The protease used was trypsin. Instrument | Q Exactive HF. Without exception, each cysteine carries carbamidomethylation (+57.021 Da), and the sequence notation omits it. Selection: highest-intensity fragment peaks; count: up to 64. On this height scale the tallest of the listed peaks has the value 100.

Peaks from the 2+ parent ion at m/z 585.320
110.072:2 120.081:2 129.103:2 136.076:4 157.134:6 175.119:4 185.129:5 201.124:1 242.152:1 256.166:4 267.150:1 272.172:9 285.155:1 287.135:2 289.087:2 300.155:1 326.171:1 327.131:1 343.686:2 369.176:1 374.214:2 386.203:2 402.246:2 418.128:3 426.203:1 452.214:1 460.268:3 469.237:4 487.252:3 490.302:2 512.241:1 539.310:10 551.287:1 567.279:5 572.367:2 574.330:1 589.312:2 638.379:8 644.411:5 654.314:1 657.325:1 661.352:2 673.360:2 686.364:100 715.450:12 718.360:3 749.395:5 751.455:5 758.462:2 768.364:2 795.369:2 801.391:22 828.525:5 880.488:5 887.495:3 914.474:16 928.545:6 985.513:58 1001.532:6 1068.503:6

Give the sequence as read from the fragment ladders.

The precursor sits at m/z 585.320 with charge 2+, so the neutral mass is 1168.625 Da.

The y-ion series, read from the C-terminus, with a start of 19.018 (water plus a proton):
y1 175.119: +156.101 = R
y3 460.268: +285.149 = a gap, perhaps E + R, or V + W
y4 589.312: +129.044 = E
y5 686.364: +97.052 = P
y6 801.391: +115.027 = D
y7 914.474: +113.083 = L/I
y8 985.513: +71.039 = A
Last y ion to whole peptide (MH+): 184.12 = a gap, perhaps A + L/I

b series, N-terminal end first, starting from the mass of a proton (1.007):
b2 185.129: +184.122 = a gap, perhaps A + L/I
b3 256.166: +71.037 = A

What the steps support is <gap 184.122>ALDPE<gap 285.149>R; they leave the rest open. Read L as L or I.

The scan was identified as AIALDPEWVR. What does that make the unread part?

Gap 184.122 -> AI (184.121)
Gap 285.149 -> WV (285.148)
Whole peptide: calculated 1168.624 Da, measured 1168.625.

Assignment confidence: 99%
Identified fragments:
157.13 a2
175.12 y1
185.13 b2
256.17 b3
300.16 ALD internal
326.17 LDP internal
343.69 y5^2
460.27 y3
589.31 y4
686.36 y5
801.39 y6
914.47 y7
985.51 y8